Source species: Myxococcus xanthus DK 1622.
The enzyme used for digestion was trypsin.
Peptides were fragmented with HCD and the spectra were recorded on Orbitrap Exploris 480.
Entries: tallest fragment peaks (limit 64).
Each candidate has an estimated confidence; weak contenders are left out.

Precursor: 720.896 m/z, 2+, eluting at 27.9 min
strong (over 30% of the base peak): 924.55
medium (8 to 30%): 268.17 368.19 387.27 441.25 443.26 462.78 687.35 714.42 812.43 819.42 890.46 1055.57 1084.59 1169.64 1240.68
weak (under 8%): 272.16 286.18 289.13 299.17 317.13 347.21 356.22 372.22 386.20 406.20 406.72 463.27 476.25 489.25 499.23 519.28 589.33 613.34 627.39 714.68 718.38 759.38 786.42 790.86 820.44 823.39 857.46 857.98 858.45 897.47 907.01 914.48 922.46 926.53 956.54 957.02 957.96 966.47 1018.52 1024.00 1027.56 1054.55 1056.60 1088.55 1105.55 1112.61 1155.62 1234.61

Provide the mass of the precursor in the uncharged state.
1439.777 Da = 2 × (m/z − 1.00728).

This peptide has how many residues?
A total of 16 residues.

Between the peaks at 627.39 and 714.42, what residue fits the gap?
The gap amounts to 87.03; the matching residue is serine (S) at residue mass 87.03.

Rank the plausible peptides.
- SIAGGMPLSAIAGPAK (0.99)

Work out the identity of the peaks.
y4	372.22
y5	443.26
y7	627.39
y8	714.42
y10	924.55
y10++	462.78
y11	1055.57
y12	1112.61
y13	1169.64
y14	1240.68
b3	272.16
b5	386.20
y11-H2O++	519.28
b5-H2O	368.19
b6-H2O	499.23
IAGG internal	299.17
AGGM internal	317.13
Probable co-eluting peptide: VRDLEAQLESQATELETAR, 3+, precursor 720.37. Ions: y3 347.21, y4 476.25, y5 589.33, b5 613.34, y6 718.38, b7 812.43, y7 819.42, y8 890.46, y9 1018.52, b9 1054.55, y10 1105.55